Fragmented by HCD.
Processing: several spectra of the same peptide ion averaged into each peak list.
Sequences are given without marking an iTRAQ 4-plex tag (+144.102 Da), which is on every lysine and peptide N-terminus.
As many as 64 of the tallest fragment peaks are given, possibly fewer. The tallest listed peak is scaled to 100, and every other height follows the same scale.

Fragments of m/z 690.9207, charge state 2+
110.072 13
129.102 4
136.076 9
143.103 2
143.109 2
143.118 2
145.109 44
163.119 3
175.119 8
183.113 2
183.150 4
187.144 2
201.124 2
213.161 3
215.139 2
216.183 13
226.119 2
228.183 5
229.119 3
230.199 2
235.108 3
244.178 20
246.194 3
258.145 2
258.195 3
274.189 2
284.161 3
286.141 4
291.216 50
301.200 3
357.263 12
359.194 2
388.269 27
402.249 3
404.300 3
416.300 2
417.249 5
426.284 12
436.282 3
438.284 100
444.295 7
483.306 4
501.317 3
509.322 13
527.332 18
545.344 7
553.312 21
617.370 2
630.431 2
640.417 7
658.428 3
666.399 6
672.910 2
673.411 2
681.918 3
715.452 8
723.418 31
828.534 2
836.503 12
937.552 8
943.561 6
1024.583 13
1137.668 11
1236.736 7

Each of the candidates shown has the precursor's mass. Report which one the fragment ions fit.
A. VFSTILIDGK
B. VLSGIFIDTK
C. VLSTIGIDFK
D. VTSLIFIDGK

C; VLSTIGIDFK.

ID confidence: confident
Peak assignments: 145.109 tag ion, 183.113 internal LS-H2O, 187.144 internal TI-CO, 201.124 internal LS, 215.139 internal TI, 216.183 a_1, 229.119 internal ID, 244.178 b_1, 274.189 y_1-NH3, 286.141 internal GID, 291.216 y_1, 357.263 b_2, 359.194 internal STIG, 416.300 a_3, 426.284 b_3-H2O, 438.284 y_2, 444.295 b_3, 527.332 b_4-H2O, 545.344 b_4, 553.312 y_3, 630.431 a_5, 640.417 b_5-H2O, 658.428 b_5, 666.399 y_4, 681.918 p-H2O++, 715.452 b_6, 723.418 y_5, 828.534 b_7, 836.503 y_6, 937.552 y_7, 943.561 b_8, 1024.583 y_8, 1137.668 y_9